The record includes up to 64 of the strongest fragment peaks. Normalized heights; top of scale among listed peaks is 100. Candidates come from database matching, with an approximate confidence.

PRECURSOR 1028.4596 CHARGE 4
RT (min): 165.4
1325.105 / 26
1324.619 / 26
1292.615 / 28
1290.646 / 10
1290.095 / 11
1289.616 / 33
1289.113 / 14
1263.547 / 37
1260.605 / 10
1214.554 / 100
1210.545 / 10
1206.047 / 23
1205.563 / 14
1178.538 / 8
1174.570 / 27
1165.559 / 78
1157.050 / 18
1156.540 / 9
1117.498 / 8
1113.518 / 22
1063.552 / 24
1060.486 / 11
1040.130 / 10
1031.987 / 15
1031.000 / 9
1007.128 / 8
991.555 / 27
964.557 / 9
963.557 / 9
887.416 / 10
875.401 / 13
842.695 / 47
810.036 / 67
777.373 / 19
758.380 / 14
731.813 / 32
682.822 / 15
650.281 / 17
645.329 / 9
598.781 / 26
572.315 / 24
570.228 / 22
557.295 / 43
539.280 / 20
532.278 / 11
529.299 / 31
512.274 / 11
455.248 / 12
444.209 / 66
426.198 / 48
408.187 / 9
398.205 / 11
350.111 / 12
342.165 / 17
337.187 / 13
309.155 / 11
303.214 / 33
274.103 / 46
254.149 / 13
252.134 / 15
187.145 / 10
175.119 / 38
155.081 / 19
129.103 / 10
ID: RYVEPPEM(ox)IGPM(ox)RPEQFSDEVEPAT(ph)PEEGEPATQR
Est. probability: 90%
Elemental formula: C172H265N46O65PS2
Error: +1.7 ppm
Share of listed intensity explained: 21%
Bond coverage: 7 of 34
Precursor neutral mass: 4109.809 Da
Ion assignments: 175.119: y(1), 350.111: PAT(ph) internal, 398.205: PATQ internal, 444.209: y(8)²⁺, 572.315: y(5), 598.781: y(11)-H3PO4²⁺, 645.329: b(5), 682.822: y(13)-H3PO4²⁺, 731.813: y(13)²⁺, 758.380: y(7), 887.416: y(8), 1113.518: y(10), 1325.105: b(22)²⁺

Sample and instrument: Sample: Homo sapiens. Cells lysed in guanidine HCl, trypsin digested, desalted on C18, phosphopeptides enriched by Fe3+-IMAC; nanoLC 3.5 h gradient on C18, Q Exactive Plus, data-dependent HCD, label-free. Sample conditions: health: multiple myeloma; strain: AMO-1; extract: phosphopeptide enrichment (Fe3+-IMAC). Proteins were digested with trypsin. The fragmentation method was HCD, and the measurements were made on Q Exactive Plus.